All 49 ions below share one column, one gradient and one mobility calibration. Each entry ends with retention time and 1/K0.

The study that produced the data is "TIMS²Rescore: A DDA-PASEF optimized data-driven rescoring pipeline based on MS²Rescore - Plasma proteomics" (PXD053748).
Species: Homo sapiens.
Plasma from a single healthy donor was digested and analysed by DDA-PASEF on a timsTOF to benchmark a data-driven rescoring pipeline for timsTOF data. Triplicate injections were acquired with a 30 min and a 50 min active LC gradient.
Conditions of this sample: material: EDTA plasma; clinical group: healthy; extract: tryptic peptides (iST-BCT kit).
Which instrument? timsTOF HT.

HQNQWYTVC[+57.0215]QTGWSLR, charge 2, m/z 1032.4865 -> 1/K0 1.196, RT 47.7 min
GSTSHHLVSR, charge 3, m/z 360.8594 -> 1/K0 0.732, RT 5.4 min
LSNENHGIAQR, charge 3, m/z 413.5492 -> 1/K0 0.777, RT 7.3 min
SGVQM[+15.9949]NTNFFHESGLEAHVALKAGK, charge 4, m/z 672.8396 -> 1/K0 0.949, RT 45.2 min
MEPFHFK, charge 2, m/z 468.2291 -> 1/K0 0.820, RT 34.4 min
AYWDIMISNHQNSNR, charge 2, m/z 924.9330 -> 1/K0 1.165, RT 47.3 min
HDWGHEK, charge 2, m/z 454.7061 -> 1/K0 0.765, RT 4.7 min
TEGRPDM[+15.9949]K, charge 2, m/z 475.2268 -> 1/K0 0.804, RT 5.0 min
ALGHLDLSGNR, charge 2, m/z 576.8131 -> 1/K0 0.895, RT 29.0 min
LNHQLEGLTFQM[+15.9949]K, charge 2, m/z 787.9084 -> 1/K0 1.043, RT 38.5 min
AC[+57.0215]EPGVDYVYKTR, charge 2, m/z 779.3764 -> 1/K0 1.053, RT 30.2 min
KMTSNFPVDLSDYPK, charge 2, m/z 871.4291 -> 1/K0 1.141, RT 47.3 min
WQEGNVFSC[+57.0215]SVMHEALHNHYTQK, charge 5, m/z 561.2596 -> 1/K0 0.862, RT 46.3 min
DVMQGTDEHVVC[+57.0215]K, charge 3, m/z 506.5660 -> 1/K0 0.835, RT 21.6 min
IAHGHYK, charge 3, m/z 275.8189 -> 1/K0 0.634, RT 0.2 min
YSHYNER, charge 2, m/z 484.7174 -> 1/K0 0.836, RT 5.1 min
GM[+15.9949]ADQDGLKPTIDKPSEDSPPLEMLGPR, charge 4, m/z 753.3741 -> 1/K0 1.009, RT 47.7 min
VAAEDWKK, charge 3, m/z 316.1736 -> 1/K0 0.702, RT 10.4 min
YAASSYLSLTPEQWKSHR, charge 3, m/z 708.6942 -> 1/K0 0.935, RT 46.1 min
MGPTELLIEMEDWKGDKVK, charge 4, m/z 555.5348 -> 1/K0 0.804, RT 51.2 min
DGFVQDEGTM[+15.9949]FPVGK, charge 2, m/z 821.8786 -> 1/K0 1.050, RT 46.4 min
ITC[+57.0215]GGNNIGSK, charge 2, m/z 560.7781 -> 1/K0 0.852, RT 9.2 min
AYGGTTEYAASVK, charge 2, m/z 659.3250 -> 1/K0 0.946, RT 39.1 min
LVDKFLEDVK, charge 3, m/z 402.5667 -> 1/K0 0.761, RT 43.2 min
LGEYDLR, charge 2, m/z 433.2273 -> 1/K0 0.807, RT 27.0 min
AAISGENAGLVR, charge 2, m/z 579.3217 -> 1/K0 0.904, RT 26.7 min
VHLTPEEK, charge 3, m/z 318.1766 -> 1/K0 0.688, RT 11.0 min
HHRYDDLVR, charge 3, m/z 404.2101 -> 1/K0 0.750, RT 11.7 min
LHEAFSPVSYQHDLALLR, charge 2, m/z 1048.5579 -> 1/K0 1.230, RT 48.6 min
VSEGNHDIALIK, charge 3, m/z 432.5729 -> 1/K0 0.784, RT 29.5 min
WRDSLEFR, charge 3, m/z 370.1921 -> 1/K0 0.717, RT 36.2 min
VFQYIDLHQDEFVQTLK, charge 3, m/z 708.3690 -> 1/K0 0.954, RT 50.6 min
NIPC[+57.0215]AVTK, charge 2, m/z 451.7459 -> 1/K0 0.842, RT 17.4 min
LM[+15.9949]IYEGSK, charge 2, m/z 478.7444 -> 1/K0 0.815, RT 23.7 min
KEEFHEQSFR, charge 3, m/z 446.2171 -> 1/K0 0.807, RT 13.5 min
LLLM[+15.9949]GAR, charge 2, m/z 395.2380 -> 1/K0 0.761, RT 27.9 min
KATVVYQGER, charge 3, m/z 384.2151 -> 1/K0 0.702, RT 9.7 min
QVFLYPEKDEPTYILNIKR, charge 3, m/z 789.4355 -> 1/K0 1.027, RT 48.9 min
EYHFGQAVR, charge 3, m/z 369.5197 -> 1/K0 0.725, RT 21.2 min
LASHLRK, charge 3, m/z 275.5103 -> 1/K0 0.631, RT 5.0 min
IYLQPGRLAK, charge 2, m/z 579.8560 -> 1/K0 0.937, RT 31.6 min
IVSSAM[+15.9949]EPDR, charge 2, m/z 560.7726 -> 1/K0 0.857, RT 10.3 min
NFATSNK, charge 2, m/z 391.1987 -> 1/K0 0.744, RT 6.4 min
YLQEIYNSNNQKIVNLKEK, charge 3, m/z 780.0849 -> 1/K0 1.010, RT 40.9 min
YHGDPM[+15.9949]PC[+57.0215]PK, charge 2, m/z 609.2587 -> 1/K0 0.874, RT 7.0 min
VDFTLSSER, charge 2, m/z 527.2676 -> 1/K0 0.860, RT 37.0 min
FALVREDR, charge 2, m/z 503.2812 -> 1/K0 0.887, RT 23.9 min
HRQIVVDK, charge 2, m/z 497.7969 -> 1/K0 0.816, RT 6.4 min
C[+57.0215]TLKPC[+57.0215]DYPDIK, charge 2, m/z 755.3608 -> 1/K0 1.015, RT 31.3 min